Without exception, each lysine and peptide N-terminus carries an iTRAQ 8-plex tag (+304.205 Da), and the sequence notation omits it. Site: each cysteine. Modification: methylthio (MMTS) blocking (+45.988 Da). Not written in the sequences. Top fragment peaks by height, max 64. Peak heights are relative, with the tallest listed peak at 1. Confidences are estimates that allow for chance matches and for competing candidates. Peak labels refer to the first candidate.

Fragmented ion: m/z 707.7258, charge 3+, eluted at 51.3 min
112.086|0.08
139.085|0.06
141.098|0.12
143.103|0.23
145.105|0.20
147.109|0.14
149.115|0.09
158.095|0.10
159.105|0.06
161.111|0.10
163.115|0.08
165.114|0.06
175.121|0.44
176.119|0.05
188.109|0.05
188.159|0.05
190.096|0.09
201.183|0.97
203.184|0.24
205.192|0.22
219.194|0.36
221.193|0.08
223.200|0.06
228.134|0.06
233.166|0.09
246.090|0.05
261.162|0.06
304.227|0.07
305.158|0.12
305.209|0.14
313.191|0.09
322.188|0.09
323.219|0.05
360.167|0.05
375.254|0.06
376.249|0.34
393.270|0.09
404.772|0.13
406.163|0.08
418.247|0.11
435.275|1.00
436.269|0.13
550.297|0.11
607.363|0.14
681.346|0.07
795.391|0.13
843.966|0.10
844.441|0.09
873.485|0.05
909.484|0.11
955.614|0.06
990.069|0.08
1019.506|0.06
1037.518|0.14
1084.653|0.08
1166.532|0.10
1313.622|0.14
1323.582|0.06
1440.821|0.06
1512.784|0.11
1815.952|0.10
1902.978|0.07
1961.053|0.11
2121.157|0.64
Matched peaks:
* 175.121 = y1
* 322.188 = y2
* 435.275 = y3
* 550.297 = y4
* 681.346 = y5
* 795.391 = y6
* 1037.518 = y8
* 1166.532 = y9
* 1313.622 = y10
* 376.249 = b1
* 404.772 = b2^2+
* 955.614 = b3
* 1084.653 = b4
* 607.363 = b5^2+
* 1440.821 = b7
* 843.966 = b9^2+
* 158.095 = y1-17
* 305.158 = y2-17
* 418.247 = y3-17
* 1019.506 = y8-18
* 2121.157 = parent
* 406.163 = int FEE
* 112.086 = Imm-R-17
Candidate sequences:
1) AKFEELNMDLFR (high)
PTMs: only the fixed ones; Calculated monoisotopic mass: 2120.1550 Da; Bond coverage: 11 of 11; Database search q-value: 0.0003; Protein: Endoplasmic reticulum chaperone BiP (HSPA5, P11021); Taxon: Homo sapiens; Residues the ladder does not order: none

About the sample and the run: The biological material was derived from Homo sapiens. Experimental condition: strain: Calu-3; material: cells. The sample was digested using trypsin. Instrument for these spectra: TripleTOF 5600.